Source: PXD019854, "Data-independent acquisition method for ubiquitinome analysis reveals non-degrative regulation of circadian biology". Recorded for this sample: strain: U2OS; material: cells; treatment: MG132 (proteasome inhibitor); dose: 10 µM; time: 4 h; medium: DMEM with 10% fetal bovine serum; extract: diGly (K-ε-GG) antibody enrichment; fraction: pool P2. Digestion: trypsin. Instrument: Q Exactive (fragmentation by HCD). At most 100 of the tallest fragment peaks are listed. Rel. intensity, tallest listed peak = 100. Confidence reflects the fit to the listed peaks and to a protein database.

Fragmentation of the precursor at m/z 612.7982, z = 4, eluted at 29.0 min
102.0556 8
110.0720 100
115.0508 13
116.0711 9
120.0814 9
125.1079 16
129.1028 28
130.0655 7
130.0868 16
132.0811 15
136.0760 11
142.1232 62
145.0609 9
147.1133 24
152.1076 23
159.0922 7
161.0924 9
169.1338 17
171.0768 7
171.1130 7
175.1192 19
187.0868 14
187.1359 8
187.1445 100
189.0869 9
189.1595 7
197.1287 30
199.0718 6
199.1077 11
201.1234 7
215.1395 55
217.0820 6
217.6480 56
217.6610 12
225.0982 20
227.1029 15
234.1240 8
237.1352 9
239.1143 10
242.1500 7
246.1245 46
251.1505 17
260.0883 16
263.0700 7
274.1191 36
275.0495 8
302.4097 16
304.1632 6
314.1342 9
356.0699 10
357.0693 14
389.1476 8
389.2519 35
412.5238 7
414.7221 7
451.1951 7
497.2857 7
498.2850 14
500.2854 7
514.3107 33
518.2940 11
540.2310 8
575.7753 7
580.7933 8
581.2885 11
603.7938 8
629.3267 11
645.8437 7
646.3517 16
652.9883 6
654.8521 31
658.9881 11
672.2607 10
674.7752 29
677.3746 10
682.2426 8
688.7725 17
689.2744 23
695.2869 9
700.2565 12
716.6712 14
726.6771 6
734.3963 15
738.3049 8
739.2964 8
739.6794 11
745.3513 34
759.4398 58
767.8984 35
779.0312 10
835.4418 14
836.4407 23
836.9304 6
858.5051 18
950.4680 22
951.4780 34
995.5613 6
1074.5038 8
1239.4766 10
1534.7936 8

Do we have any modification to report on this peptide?
Yes, namely a diglycine remnant of ubiquitin on K20.

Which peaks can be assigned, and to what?
147.11	y1
389.25	y2
518.29	y3
646.35	y4
759.44	y5
858.51	y6
995.56	y7
498.29	y7++
654.85	y10++
1534.79	y12
767.90	y12++
836.44	y13++
658.99	y16+++
745.35	y19+++
779.03	y20+++
215.14	b2
129.10	y1-H2O
130.09	y1-NH3
500.29	y3-H2O
629.33	y4-NH3
645.84	y10-H2O++
197.13	b2-H2O
187.14	a2
260.09	internal SGD
314.13	internal PTD
451.20	internal ESHP
540.23	internal PEPTD
102.06	Imm-E
110.07	Imm-H

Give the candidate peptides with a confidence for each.
LTSGDSESHPEPTDHVLQEK(gg)K
Match confidence: secure, 99%

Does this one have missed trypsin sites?
None were missed.

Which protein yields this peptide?
Telomerase protein component 1 (TEP1, Q99973), residues 225 to 245.

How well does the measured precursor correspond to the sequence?
The computed m/z is 612.7964; the error is therefore +3.0 ppm.